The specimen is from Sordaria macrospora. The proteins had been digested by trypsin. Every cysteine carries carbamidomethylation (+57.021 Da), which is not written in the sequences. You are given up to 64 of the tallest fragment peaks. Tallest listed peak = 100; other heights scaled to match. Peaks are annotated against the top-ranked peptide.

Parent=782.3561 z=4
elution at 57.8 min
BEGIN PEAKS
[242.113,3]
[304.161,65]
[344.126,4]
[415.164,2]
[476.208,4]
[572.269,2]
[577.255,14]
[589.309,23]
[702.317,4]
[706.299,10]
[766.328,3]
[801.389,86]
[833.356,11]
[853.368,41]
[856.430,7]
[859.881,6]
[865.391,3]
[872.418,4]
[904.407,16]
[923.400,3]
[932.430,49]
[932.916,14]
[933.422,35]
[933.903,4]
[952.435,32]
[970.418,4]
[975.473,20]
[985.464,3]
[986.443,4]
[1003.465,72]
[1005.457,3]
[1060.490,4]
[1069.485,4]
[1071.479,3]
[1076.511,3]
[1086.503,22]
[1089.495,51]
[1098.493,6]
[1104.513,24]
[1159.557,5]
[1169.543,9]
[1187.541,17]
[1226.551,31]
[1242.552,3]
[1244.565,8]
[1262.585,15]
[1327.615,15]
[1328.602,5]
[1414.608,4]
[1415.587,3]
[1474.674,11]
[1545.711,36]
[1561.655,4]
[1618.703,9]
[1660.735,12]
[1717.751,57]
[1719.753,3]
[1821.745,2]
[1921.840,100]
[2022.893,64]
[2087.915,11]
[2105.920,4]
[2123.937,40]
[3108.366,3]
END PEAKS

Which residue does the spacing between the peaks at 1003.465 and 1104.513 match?
Difference 101.048, in line with threonine (T) (residue mass 101.048).

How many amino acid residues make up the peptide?
28 amino acid residues.

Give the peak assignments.
304.16 (y2 +ER), 476.21 (y4 +GD), 577.26 (y5 +T), 706.30 (y6 +E), 853.37 (y7 +F), 952.44 (y8 +V), 1089.50 (y9 +H), 1226.55 (y10 +H), 1474.67 (y12 +FT), 1545.71 (y13 +A), 1660.74 (y14 +D), 1717.75 (y15 +G), 932.92 (y16++ +F), 1921.84 (y17 +G), 2022.89 (y18 +T), 2123.94 (y19 +T), 589.31 (b5), 801.39 (b7 +PD), 932.43 (b8 +M), 1003.47 (b9 +A), 1104.51 (b10 +T), 1262.59 (b12 +TG), 1071.48 (y9-H2O), 2105.92 (y19-H2O), 985.46 (b9-H2O), 986.44 (b9-NH3), 1086.50 (b10-H2O), 1187.54 (b11-H2O), 1244.57 (b12-H2O), 975.47 (a9), 1076.51 (a10), 344.13 (internal-PDM), 415.16 (internal-PDMA)

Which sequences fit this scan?
VFRGEPDMATTGFGDAFTHHVFETGDER 99%

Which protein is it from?
Uncharacterized protein (SMACR_04591, A0A8S9A4V3), residues 107 to 134.